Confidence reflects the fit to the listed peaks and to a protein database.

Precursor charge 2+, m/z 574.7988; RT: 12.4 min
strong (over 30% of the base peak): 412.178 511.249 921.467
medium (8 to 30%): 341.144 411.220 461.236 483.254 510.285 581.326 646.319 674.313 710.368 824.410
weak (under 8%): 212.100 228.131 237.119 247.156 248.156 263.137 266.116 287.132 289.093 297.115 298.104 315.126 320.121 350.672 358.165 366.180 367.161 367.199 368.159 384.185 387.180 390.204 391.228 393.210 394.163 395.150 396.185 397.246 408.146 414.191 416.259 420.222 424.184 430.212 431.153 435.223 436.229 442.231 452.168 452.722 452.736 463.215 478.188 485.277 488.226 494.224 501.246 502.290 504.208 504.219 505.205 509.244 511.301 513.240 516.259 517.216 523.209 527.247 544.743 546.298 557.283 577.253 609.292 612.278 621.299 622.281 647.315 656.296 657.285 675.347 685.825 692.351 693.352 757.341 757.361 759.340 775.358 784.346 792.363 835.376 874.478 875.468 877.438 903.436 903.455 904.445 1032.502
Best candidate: VQPNEAVYTK [99%]
Mods: none; Molecular formula: C51H81N13O17; Calculated monoisotopic mass: 1147.5873 Da; Precursor error: -3.7 ppm; Matched intensity: 65%; Protein match: Glucose-6-phosphate 1-dehydrogenase X (G6pdx, Q00612); Position in protein: 394-403; Observed mass: 1147.583 Da; Residues whose order the peaks leave open: V1-Q2, T9-K10
Assigned peaks: {"internal PN": 212.100, "b2+": 228.131, "y2+": 248.156, "internal VY": 263.137, "internal NEA-H2O": 297.115, "internal NEA": 315.126, "internal PNE": 341.144, "y3-H2O+": 393.210, "y3+": 411.220, "internal PNEA": 412.178, "internal AVYT": 435.223, "y8-NH3++": 452.722, "y8++": 461.236, "internal EAVY": 463.215, "y4+": 510.285, "internal PNEAV": 511.249, "y9-H2O++": 516.259, "y5+": 581.326, "b6-H2O+": 621.299, "b6-NH3+": 622.281, "internal PNEAVY": 674.313, "y6-H2O+": 692.351, "y6-NH3+": 693.352, "y6+": 710.368, "y7+": 824.410, "y8-H2O+": 903.455, "y8-NH3+": 904.445, "y8+": 921.467, "y9-NH3+": 1032.502}

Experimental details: In terms of species, the sample is from Mus musculus. The study asks how macrophage metabolism and proteome are reprogrammed in two mouse models of beta-globin disorders: Berkeley sickle cell mice (Berk-ss) and beta-thalassemia mice (Hbbth3/+). Both are compared with background C57BL6/J mice. Spleen macrophages, liver macrophages and peripheral blood mononuclear cells were profiled by metabolomics and proteomics. Conditions of this sample: material: spleen macrophages; health: beta-thalassemia; genotype: Hbbth3/+ (heterozygous beta1/beta2 globin deletion). The enzyme used for digestion was trypsin. Data acquired on timsTOF Pro 2.